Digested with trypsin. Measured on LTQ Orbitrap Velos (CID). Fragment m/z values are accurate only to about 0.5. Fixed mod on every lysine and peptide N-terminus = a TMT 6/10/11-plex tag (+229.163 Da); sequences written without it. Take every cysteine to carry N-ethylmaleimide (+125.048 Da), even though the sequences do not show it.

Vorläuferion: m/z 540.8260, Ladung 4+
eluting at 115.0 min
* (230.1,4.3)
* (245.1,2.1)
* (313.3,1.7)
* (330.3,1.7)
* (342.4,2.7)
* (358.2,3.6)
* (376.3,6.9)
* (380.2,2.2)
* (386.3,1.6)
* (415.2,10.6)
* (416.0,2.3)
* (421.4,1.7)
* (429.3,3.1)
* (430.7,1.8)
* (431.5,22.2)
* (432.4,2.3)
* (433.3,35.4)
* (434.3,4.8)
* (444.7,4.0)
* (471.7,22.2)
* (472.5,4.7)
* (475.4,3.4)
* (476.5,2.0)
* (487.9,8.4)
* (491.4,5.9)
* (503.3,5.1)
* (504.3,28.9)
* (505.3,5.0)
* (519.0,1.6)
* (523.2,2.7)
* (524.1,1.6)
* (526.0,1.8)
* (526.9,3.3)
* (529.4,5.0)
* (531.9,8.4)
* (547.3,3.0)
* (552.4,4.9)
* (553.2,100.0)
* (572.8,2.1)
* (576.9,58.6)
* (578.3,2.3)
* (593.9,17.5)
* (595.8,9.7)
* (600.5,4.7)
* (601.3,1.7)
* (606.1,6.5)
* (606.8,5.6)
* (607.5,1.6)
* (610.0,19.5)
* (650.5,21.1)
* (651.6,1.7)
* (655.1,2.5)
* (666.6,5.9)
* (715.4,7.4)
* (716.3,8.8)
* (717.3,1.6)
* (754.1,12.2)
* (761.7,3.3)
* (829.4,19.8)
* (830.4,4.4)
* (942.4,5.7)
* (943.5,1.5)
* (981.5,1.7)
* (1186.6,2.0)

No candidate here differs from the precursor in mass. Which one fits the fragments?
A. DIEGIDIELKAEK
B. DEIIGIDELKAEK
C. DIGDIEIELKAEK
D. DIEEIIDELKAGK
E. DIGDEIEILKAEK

D, sequence DIEEIIDELKAGK.

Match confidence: 0.99
Ion assignments: 376.3 is y1; 433.3 is y2; 504.3 is y3; 431.5 is y4++; 487.9 is y5++; 552.4 is y6++; 610.0 is y7++; 666.6 is y8++; 716.3 is b4; 829.4 is b5; 942.4 is b6; 471.7 is b6++; 529.4 is b7++; 1186.6 is b8; 593.9 is b8++; 650.5 is b9++; 358.2 is y1-H2O; 415.2 is y2-H2O or b5++; 434.3 is y2 iso1; 505.3 is y3 iso1; 717.3 is b4 iso1; 830.4 is b5 iso1; 943.5 is b6 iso1